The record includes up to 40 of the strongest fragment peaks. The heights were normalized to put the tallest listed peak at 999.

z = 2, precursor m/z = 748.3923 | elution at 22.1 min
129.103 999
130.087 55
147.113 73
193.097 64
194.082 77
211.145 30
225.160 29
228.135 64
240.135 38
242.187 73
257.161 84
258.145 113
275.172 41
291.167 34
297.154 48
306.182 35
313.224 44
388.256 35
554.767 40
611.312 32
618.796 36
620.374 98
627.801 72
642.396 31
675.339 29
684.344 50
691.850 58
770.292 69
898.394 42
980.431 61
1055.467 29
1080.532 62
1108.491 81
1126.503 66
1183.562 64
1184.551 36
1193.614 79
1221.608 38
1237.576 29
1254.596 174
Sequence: LKAC[Carbamidomethyl]C[Carbamidomethyl]DKPLLQK and a sodium ion in place of a proton (+21.982 Da), position not fixed by the fragments (confidence 90%)
Protein: Albumin (ALB, P35747); Residues: 298-309
Annotation: 147.113: y1, 275.172: y2, 388.256: y3, 1183.562: y9, 1254.596: y10, 627.801: y10²⁺, 691.850: y11²⁺, 242.187: b2, 313.224: b3, 770.292: b6, 898.394: b7, 554.767: b9²⁺, 1221.608: b10, 611.312: b10²⁺, 675.339: b11²⁺, 129.103: y1-H2O, 130.087: y1-NH3, 257.161: y2-H2O, 258.145: y2-NH3, 1237.576: y10-NH3, 618.796: y10-H2O²⁺, 225.160: b2-NH3, 1193.614: a10

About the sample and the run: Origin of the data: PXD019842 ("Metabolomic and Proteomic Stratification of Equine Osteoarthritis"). The biological material was derived from Equus caballus. The sample: material: synovial fluid; extract: native (no depletion). The protease used was trypsin. Mass spectrometer used: Q Exactive.